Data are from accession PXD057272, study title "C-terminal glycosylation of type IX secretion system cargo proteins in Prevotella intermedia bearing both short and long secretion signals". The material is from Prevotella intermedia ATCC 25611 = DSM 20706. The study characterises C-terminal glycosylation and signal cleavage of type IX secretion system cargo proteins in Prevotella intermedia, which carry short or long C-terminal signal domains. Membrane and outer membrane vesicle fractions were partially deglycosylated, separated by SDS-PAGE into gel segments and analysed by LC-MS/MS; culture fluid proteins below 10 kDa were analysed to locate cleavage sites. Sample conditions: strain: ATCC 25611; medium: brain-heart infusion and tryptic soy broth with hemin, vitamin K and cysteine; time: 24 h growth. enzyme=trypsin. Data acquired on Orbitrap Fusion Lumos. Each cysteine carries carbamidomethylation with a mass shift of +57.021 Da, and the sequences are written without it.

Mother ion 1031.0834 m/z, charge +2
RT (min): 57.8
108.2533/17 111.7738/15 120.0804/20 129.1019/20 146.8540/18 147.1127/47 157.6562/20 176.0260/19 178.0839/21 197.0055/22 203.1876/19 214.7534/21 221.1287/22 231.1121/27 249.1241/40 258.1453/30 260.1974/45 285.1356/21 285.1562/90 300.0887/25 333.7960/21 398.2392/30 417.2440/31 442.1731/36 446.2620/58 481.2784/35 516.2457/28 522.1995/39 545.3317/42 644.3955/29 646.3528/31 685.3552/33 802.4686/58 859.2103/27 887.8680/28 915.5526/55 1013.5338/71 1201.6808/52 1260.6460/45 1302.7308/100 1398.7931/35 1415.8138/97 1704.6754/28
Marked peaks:
ion	m/z
imm F	120.0804
y1-H2O	129.1019
y1	147.1127
a2	221.1287
b2-H2O	231.1121
b2	249.1241
int GTV	258.1453
y2	260.1974
int IGN	285.1562
int IGNI	398.2392
y4	446.2620
b5-NH3	516.2457
y5	545.3317
y6	644.3955
b6	646.3528
y8	802.4686
y9	915.5526
y12	1201.6808
y13	1302.7308
y14-NH3	1398.7931
y14	1415.8138
Top candidate: FTIGNILTSAQLGTVVADIK - 50%; or FTIGNILTSAQLGTVVADLK - 50%
Observed mass: 2060.152 Da